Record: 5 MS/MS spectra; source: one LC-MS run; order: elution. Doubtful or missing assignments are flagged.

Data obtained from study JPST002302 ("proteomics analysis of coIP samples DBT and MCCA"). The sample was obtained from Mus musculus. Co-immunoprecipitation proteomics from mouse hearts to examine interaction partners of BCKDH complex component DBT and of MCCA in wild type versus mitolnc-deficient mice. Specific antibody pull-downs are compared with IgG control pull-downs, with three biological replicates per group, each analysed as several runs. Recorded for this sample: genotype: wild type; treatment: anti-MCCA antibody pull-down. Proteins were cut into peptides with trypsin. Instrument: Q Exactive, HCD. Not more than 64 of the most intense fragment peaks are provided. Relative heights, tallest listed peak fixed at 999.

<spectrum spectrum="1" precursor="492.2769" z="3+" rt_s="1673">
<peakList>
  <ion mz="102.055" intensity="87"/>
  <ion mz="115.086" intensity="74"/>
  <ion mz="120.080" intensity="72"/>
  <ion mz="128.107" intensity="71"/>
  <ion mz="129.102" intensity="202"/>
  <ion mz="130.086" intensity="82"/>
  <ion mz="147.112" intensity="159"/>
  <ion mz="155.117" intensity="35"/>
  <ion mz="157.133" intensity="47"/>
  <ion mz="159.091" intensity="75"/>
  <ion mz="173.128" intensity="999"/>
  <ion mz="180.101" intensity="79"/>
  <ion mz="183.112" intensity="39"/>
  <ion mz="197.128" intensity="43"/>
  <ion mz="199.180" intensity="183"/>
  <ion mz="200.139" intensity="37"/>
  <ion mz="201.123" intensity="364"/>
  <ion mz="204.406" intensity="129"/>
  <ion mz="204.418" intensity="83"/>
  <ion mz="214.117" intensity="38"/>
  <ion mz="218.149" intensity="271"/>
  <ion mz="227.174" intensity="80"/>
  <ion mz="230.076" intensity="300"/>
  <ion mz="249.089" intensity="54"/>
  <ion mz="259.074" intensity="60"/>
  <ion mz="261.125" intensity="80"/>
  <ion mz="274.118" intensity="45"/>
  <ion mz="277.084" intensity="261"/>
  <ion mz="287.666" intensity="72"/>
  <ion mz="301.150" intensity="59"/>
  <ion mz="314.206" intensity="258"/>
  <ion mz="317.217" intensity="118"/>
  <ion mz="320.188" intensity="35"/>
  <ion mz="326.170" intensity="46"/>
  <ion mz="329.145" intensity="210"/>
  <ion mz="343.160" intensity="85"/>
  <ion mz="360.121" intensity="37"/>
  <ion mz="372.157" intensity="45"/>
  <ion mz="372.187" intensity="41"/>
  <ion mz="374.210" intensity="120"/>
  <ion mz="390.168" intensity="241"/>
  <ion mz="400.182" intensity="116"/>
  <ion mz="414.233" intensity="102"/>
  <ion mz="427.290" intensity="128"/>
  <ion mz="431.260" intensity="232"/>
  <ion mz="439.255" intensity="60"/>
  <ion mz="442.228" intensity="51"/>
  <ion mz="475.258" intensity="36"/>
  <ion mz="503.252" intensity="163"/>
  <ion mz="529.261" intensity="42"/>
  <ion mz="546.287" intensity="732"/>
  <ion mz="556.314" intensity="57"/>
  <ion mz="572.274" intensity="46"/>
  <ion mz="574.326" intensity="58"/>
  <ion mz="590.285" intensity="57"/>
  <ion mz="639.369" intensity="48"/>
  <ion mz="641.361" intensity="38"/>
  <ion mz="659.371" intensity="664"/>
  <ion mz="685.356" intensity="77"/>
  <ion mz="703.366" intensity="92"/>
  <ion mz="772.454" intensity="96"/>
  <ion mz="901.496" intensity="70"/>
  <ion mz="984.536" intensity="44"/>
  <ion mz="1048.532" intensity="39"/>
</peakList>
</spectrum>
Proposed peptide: TVLIM[+15.9949]ELIN[+0.9840]NVAK
Conf.: 0.98
Modifications: oxidation on M5 and deamidation on N9
Elemental formula: C65H115N15O21S
Calculated mass: 1473.8113 Da
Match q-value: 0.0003
Protein match: ATP synthase F(1) complex catalytic subunit beta, mitochondrial (Atp5f1b, P56480)
Precursor neutral mass: 1473.809 Da
Residues whose order the peaks leave open: T1-V2
Labelled peaks: y1 at 147.112, y2 at 218.149, y3 at 317.217, y4 at 431.260, y5 at 546.287, y6 at 659.371, y7 at 772.454, y8 at 901.496, y9 at 1048.532, b2 at 201.123, b3 at 314.206, b4 at 427.290, b5 at 574.326, b6 at 703.366, y1-H2O at 129.102, y1-NH3 at 130.086, y2-H2O at 200.139, y4-NH3 at 414.233, y5-NH3 at 529.261, y9-CH4SO at 984.536, b2-H2O at 183.112, b5-H2O at 556.314, b6-CH4SO at 639.369, b6-H2O at 685.356, a2 at 173.128, LI-CO internal at 199.180, NV internal at 214.117, LI internal at 227.174, N[+0.9840]N internal at 230.076, M[+15.9949]E-CO internal at 249.089, M[+15.9949]E-H2O internal at 259.074, IM[+15.9949] internal at 261.125, M[+15.9949]E internal at 277.084, N[+0.9840]NV internal at 329.145, IN[+0.9840]N internal at 343.160, IM[+15.9949]E-H2O internal at 372.157, LIM[+15.9949] internal at 374.210, IM[+15.9949]E internal at 390.168, N[+0.9840]NVA internal at 400.182, IN[+0.9840]NV internal at 442.228, LIM[+15.9949]E internal at 503.252, Imm-E at 102.055

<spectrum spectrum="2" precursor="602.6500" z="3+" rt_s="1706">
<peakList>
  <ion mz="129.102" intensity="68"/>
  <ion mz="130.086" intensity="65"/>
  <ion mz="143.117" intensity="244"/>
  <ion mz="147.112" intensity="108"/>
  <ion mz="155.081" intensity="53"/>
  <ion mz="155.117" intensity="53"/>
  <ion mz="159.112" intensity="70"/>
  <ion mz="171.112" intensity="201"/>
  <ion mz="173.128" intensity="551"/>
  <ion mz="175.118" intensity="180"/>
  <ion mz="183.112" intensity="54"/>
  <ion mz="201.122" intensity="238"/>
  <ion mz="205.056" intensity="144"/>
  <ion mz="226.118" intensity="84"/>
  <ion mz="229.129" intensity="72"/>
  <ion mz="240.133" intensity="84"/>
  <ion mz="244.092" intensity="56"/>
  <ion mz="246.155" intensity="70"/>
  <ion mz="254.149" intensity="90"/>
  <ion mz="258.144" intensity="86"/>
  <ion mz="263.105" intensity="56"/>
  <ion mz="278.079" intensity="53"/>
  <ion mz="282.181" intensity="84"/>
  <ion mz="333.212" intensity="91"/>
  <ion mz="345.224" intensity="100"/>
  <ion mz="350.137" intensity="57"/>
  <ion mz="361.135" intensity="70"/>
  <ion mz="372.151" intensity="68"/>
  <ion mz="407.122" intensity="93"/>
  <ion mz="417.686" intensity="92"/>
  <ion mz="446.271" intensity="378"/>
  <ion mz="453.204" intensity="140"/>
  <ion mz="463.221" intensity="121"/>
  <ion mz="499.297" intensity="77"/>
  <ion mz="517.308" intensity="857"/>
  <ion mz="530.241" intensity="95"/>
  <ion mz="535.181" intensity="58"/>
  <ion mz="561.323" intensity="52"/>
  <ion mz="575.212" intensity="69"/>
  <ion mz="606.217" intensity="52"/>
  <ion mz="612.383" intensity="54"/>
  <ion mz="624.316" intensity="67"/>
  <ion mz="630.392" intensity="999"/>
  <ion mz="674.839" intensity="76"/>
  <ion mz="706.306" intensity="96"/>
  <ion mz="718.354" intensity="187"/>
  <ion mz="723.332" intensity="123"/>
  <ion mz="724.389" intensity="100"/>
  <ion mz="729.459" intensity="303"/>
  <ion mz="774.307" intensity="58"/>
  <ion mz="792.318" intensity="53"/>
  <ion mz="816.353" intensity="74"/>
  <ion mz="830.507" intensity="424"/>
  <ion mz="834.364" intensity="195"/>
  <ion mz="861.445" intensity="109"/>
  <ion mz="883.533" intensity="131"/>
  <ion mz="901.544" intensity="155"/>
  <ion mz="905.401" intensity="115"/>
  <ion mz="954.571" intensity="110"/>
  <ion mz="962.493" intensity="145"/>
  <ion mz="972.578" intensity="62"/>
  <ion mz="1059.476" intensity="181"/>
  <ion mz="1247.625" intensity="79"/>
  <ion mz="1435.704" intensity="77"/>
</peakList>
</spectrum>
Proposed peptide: ISVM[+31.9898]GGEQAATVLATVAR
Conf.: 0.90
Modifications: dioxidation on M4
Elemental formula: C75H132N22O27S
Calculated mass: 1804.9353 Da
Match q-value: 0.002
Protein match: Methylcrotonoyl-CoA carboxylase beta chain, mitochondrial (Mccc2, Q3ULD5)
Precursor neutral mass: 1804.928 Da
Residues whose order the peaks leave open: I1-S2, V3-M4, G5-E7
Labelled peaks: y1 at 175.118, y2 at 246.155, y3 at 345.224, y4 at 446.271, y5 at 517.308, y6 at 630.392, y7 at 729.459, y8 at 830.507, y9 at 901.544, y10 at 972.578, b2 at 201.122, b4 at 463.221, b7 at 706.306, b8 at 834.364, b9 at 905.401, y2-NH3 at 229.129, y5-H2O at 499.297, y6-H2O at 612.383, y9-H2O at 883.533, y10-H2O at 954.571, b2-H2O at 183.112, b3-H2O at 282.181, b8-H2O at 816.353, b11-H2O at 1059.476, a2 at 173.128, VA-CO internal at 143.117, VA internal at 171.112, GGE internal at 244.092, VM[+31.9898] internal at 263.105, M[+31.9898]GG internal at 278.079, SVM[+31.9898] internal at 350.137, GGEQ internal at 372.151, M[+31.9898]GGE internal at 407.122

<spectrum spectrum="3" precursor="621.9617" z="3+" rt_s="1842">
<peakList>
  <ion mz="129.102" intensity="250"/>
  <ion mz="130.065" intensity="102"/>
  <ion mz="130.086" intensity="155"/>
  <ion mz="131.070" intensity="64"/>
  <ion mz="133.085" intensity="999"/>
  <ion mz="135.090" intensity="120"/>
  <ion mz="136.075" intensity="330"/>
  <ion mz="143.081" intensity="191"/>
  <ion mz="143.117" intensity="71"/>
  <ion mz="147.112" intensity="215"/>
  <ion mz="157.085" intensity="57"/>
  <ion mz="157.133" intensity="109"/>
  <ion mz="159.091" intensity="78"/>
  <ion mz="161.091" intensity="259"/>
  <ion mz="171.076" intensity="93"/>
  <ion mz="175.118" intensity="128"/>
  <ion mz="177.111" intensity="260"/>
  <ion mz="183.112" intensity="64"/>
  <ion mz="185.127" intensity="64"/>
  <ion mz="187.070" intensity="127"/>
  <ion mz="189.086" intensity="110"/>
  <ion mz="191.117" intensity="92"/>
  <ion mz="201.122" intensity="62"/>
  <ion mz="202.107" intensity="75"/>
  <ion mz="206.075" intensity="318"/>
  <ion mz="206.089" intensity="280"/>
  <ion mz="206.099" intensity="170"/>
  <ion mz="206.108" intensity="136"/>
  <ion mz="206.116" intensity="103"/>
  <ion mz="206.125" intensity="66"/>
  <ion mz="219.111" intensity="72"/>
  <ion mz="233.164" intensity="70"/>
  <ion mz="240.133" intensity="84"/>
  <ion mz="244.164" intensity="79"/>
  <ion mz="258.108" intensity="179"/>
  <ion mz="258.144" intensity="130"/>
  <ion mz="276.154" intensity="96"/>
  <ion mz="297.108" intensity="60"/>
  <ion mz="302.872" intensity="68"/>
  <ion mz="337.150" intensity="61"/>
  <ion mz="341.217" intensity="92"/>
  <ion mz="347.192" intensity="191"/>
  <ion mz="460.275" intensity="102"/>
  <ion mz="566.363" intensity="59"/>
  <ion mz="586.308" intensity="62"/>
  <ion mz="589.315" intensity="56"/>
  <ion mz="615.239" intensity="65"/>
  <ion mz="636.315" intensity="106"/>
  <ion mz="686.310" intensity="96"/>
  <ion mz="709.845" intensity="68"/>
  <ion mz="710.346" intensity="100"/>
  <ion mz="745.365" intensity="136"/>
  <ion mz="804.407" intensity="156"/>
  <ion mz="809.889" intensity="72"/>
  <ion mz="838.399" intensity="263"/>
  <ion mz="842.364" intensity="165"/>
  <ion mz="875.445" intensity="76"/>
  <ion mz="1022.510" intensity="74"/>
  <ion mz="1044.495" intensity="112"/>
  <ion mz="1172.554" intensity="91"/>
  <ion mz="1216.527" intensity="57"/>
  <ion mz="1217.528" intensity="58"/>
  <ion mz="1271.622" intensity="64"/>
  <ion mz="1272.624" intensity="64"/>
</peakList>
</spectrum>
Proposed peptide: no confident match
Precursor neutral mass: 1862.863 Da

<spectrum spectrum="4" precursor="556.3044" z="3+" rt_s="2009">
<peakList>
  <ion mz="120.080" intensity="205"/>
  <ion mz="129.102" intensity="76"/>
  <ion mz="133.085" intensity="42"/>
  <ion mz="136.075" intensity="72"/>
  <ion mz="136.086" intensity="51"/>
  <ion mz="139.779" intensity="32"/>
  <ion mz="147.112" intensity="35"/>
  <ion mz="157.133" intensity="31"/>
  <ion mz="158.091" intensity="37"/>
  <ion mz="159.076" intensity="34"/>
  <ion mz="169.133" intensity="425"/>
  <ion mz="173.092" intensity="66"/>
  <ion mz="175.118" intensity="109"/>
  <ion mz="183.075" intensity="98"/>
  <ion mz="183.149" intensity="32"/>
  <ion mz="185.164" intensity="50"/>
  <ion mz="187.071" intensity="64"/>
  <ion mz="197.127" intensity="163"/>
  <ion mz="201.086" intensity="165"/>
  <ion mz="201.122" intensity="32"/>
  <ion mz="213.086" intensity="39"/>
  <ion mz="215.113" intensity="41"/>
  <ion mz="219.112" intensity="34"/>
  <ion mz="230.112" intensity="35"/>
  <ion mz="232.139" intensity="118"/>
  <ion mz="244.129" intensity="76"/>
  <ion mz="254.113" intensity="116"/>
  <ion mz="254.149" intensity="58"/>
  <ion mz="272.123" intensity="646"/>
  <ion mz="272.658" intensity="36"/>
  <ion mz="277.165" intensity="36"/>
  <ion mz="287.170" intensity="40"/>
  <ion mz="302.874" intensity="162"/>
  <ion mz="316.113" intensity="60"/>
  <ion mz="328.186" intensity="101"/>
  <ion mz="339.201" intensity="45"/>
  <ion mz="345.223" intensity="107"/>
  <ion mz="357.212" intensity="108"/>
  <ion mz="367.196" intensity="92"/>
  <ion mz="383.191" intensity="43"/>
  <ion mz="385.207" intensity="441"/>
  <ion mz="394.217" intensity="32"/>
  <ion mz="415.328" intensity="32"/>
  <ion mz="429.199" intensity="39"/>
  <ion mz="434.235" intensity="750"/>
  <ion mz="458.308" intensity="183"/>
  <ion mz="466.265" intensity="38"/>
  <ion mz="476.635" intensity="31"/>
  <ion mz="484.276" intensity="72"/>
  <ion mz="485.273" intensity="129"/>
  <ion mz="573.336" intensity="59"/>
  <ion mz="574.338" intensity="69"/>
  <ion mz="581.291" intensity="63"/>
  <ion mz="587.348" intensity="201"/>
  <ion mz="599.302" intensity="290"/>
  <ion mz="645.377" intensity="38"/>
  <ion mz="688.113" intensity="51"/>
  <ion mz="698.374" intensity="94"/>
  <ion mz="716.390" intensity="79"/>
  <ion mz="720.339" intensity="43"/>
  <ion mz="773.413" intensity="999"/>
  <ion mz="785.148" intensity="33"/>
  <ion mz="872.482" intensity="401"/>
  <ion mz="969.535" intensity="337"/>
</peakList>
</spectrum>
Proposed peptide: [+42.0106]-TGAIVDVPVGEELLGR
Conf.: 0.85
Could also be: anything else [0.15]
Modifications: acetylation on the N-terminus
Elemental formula: C73H123N19O25
Calculated mass: 1665.8938 Da
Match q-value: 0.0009
Protein match: ATP synthase F(1) complex subunit alpha, mitochondrial (Atp5f1a, Q03265)
Precursor neutral mass: 1665.891 Da
Residues whose order the peaks leave open: T1-G2
Labelled peaks: y1 at 175.118, y2 at 232.139, y3 at 345.223, y4 at 458.308, y5 at 587.348, y6 at 716.390, y7 at 773.413, y8 at 872.482, y9 at 969.535, y9(2+) at 485.273, b2 at 201.086, b3 at 272.123, b4 at 385.207, b5 at 484.276, b6 at 599.302, b7 at 698.374, y1-NH3 at 158.091, y2-NH3 at 215.113, b2-H2O at 183.075, b3-H2O at 254.113, b4-H2O at 367.196, b5-H2O at 466.265, b6-H2O at 581.291, a2 at 173.092, a3 at 244.129, a4 at 357.212, GE-CO internal at 159.076, VP-CO internal at 169.133, GE internal at 187.071, VP internal at 197.127, PVG internal at 254.149, GEE internal at 316.113, IVD internal at 328.186, PVGE internal at 383.191, GEEL internal at 429.199

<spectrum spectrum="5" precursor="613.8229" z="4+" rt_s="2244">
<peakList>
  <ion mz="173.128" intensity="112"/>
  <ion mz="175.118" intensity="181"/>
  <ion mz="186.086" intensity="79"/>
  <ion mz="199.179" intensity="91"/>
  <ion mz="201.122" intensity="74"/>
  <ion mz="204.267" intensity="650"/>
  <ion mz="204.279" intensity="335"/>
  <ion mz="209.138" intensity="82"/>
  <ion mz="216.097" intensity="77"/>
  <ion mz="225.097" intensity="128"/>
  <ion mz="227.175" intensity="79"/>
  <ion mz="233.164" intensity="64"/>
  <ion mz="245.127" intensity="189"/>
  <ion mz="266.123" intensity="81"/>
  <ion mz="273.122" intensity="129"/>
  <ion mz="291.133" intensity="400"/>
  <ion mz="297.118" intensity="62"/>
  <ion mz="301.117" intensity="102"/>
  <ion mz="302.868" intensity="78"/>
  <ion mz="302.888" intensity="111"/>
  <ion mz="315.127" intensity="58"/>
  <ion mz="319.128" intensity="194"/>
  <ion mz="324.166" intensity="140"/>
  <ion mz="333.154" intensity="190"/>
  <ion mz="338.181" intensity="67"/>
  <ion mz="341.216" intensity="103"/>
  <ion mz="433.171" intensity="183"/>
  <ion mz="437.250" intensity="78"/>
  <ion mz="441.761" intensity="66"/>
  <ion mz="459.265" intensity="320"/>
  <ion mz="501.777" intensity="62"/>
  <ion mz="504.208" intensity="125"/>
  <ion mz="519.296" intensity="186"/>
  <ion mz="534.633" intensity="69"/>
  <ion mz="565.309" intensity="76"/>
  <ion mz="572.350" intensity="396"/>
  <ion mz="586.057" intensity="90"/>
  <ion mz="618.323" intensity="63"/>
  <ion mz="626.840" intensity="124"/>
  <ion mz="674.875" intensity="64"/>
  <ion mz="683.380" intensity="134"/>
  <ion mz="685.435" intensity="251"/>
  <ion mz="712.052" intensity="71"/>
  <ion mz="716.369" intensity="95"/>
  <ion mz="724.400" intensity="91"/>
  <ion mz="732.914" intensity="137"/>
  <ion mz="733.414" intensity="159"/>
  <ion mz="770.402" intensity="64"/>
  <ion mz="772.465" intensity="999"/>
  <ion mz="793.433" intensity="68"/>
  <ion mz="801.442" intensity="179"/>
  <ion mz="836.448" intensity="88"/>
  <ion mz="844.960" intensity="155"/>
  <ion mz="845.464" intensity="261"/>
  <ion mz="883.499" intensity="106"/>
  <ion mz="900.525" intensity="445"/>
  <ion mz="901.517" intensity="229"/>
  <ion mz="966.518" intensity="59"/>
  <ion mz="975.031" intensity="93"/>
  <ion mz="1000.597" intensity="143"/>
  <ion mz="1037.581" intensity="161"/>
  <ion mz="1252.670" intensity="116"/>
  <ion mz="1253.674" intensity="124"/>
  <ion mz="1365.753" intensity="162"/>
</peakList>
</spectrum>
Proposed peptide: [+42.0106]-FENAFLSHVISQHQSLLGNIR
Conf.: 0.80
Could also be: anything else [0.20]
Precursor neutral mass: 2451.262 Da
Labelled peaks: y1 at 175.118, y4 at 459.265, y5 at 572.350, y6 at 685.435, y7 at 772.465, y8 at 900.525, y9 at 1037.581, y9(2+) at 519.296, y11 at 1252.670, y11(2+) at 626.840, y12 at 1365.753, y12(2+) at 683.380, y13(2+) at 732.914, y14(2+) at 801.442, y14(3+) at 534.633, y15(2+) at 844.960, y17(2+) at 975.031, y19(3+) at 712.052, b2 at 319.128, b3 at 433.171, b4 at 504.208, y8-NH3 at 883.499, y8-H2O(2+) at 441.761, y11-NH3(2+) at 618.323, y12-NH3(2+) at 674.875, y13-NH3(2+) at 724.400, y15-NH3(2+) at 836.448, y17-NH3(2+) at 966.518, b2-H2O at 301.117, a2 at 291.133, LS-CO internal at 173.128, NA internal at 186.086, LL-CO internal at 199.179, LS internal at 201.122, SQ internal at 216.097, SH internal at 225.097, LL internal at 227.175, QH internal at 266.123, ENA-H2O internal at 297.118, ENA internal at 315.127, SHV internal at 324.166, NAF internal at 333.154, LSH internal at 338.181, LSHV internal at 437.250, y13(2+) M+1 at 733.414, y15(2+) M+1 at 845.464, y11 M+1 at 1253.674